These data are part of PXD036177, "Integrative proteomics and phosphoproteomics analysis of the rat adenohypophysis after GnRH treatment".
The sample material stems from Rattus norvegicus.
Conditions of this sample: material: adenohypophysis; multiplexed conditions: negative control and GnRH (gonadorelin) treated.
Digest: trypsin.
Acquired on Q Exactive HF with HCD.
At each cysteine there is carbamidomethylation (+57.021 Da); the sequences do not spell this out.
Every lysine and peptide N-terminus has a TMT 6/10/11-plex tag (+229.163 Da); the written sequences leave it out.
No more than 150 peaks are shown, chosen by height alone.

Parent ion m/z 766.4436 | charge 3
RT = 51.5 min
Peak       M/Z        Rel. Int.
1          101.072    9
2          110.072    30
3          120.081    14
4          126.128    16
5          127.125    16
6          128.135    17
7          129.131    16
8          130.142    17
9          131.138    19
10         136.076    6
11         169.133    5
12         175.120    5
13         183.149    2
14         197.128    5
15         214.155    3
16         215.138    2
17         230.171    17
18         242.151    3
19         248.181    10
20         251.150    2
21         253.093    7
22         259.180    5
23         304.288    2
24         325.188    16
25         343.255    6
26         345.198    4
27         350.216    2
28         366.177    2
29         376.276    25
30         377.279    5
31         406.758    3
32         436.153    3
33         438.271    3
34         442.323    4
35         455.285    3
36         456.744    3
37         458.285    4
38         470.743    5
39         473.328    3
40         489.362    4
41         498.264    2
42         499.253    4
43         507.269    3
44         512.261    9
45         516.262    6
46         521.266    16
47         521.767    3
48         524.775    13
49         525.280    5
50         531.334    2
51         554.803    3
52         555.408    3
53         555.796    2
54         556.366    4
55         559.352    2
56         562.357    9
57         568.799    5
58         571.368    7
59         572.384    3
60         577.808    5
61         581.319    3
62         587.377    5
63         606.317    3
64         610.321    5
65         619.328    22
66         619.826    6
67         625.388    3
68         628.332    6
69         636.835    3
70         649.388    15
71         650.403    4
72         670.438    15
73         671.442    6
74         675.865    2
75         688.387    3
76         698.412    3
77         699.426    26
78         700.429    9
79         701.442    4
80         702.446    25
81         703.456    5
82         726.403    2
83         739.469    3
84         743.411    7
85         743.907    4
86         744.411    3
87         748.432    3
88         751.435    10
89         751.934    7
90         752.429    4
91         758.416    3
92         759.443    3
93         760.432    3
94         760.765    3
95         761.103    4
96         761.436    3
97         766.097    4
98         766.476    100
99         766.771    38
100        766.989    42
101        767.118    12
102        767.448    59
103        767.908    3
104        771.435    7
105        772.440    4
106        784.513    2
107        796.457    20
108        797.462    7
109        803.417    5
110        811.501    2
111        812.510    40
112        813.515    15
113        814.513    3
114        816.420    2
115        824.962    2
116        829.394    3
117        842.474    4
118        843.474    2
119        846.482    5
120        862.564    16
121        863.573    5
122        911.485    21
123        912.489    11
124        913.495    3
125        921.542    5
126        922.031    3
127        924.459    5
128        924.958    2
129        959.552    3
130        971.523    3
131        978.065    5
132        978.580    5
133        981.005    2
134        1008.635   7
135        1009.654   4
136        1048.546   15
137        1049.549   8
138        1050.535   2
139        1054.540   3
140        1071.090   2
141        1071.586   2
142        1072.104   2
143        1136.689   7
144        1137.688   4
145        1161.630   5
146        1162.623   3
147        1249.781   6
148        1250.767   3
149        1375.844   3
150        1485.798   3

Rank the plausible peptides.
DILQLPVQLHDFSWK (prob. 0.99)

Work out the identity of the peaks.
imm Q at 101.07 | imm H at 110.07 | imm F at 120.08 | reporter at 126.13 | reporter at 127.13 | reporter at 128.14 | reporter at 129.13 | reporter at 130.14 | reporter at 131.14 | PV-CO internal at 169.13 | PV internal at 197.13 | LQ-CO internal at 214.16 | tag ion at 230.17 | LQ internal at 242.15 | LH internal at 251.15 | HD internal at 253.09 | PVQ internal at 325.19 | b1 at 345.20 | LHD internal at 366.18 | y1 at 376.28 | y1 M+1 at 377.28 | QLPV internal at 438.27 | b2 at 458.29 | y6-NH3²⁺ at 516.26 | y6²⁺ at 524.78 | y6²⁺ M+1 at 525.28 | y2 at 562.36 | b3 at 571.37 | y7²⁺ at 581.32 | y8-NH3²⁺ at 636.84 | y3 at 649.39 | b4 at 699.43 | b4 M+1 at 700.43 | y10²⁺ at 743.41 | y10²⁺ M+1 at 743.91 | y10²⁺ M+2 at 744.41 | b11²⁺ at 751.44 | b11²⁺ M+1 at 751.93 | b11²⁺ M+2 at 752.43 | p-H2O³⁺ at 760.43 | p-H2O³⁺ M+1 at 760.77 | p-H2O³⁺ M+2 at 761.10 | p-H2O³⁺ M+3 at 761.44 | a5 at 784.51 | y4 at 796.46 | y4 M+1 at 797.46 | b5 at 812.51 | b5 M+1 at 813.52 | b5 M+2 at 814.51 | b12²⁺ at 824.96 | y5 at 911.49 | y5 M+1 at 912.49 | y5 M+2 at 913.50 | b7 at 1008.64 | y6 at 1048.55 | y6 M+1 at 1049.55 | b8 at 1136.69 | b8 M+1 at 1137.69 | y7 at 1161.63 | b9 at 1249.78 | y10 at 1485.80

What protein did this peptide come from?
CUB domain containing protein 1 (Predicted) (Cdcp1, A6I4B4), residues 435 to 449.

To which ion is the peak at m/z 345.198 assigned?
The ion observed at m/z 345.198 is b1. It represents the first residue (D), charge 1+.

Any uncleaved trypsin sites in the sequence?
None were missed.